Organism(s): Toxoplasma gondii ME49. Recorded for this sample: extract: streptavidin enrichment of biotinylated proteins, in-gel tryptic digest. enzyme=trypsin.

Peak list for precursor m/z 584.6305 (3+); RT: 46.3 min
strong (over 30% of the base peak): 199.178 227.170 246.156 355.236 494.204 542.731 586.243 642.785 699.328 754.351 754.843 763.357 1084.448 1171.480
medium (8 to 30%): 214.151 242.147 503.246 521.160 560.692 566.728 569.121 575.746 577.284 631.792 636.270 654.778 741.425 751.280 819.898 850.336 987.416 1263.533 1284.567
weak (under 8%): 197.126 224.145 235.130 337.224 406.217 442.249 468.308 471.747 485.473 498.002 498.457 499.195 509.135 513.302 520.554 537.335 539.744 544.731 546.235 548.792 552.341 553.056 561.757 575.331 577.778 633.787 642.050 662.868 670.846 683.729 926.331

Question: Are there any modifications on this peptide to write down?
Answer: Yes, the peptide bears carbamidomethylation on C12.

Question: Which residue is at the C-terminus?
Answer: It is arginine (R).

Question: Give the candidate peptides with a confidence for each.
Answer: LIQLISPHVDDC(cam)DAR (secure, 99%)

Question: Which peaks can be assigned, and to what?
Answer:
* 199.178 = a2
* 246.156 = y2
* 337.224 = b3-H2O
* 355.236 = b3
* 494.204 = y8++
* 542.731 = y9++
* 586.243 = y10++
* 633.787 = y11-H2O++
* 642.785 = y11++
* 699.328 = y12++
* 754.351 = y13-H2O++
* 754.843 = y13-NH3++
* 763.357 = y13++
* 819.898 = y14++
* 850.336 = y7
* 1084.448 = y9
* 1171.480 = y10
* 1284.567 = y11

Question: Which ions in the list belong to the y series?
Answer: y2, y7, y8, y9, y10, y11, y12, y13 and y14.

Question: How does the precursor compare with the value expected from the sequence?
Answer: The calculated value is m/z 584.6297, and the resulting error is +1.4 ppm.

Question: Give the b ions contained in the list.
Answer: b3.